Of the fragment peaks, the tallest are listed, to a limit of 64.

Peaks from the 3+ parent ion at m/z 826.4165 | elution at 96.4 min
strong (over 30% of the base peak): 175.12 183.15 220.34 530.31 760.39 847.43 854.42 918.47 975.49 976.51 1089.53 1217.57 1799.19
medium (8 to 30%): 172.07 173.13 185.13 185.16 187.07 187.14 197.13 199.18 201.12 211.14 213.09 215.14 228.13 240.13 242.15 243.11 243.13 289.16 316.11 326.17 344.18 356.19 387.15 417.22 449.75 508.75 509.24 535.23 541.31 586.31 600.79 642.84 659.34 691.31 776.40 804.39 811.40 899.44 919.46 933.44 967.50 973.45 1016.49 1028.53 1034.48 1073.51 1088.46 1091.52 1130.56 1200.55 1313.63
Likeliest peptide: WGYQGVIETLLQNGASTEIQNR
Confidence in the match: very strong
Runners-up: none found
PTMs: none
Precursor error: -2.8 ppm
Share of listed intensity explained: 60%
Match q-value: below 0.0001
Organism: Homo sapiens
Observed mass: 2476.228 Da
Residues the ladder does not order: W1-Q4, G5-V6
Peak identities: {"172.07": "internal-NG", "175.12": "y1", "187.14": "internal-TL-28", "197.13": "internal-TL-18", "215.14": "internal-TL", "242.15": "internal-LQ", "243.11": "internal-QN", "243.13": "internal-IE", "289.16": "y2", "326.17": "internal-IET-18", "344.18": "internal-IET", "356.19": "internal-LQN", "417.22": "y3", "530.31": "y4", "535.23": "b4", "600.79": "y11-17(2+)", "659.34": "y5", "691.31": "b6", "760.39": "y6", "776.40": "a7", "804.39": "b7", "847.43": "y7", "918.47": "y8", "933.44": "b8", "975.49": "y9", "1016.49": "b9-18", "1034.48": "b9", "1089.53": "y10", "1130.56": "b10-17", "1200.55": "y11-17", "1217.57": "y11", "1313.63": "y12-17"}

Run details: Sample from Homo sapiens. Conditions of this sample: strain: HEK293; material: cell lysate; extract: GFP-Trap affinity pull-down. The enzyme used for digestion was trypsin. Fragmentation: HCD; instrument: Q Exactive HF-X.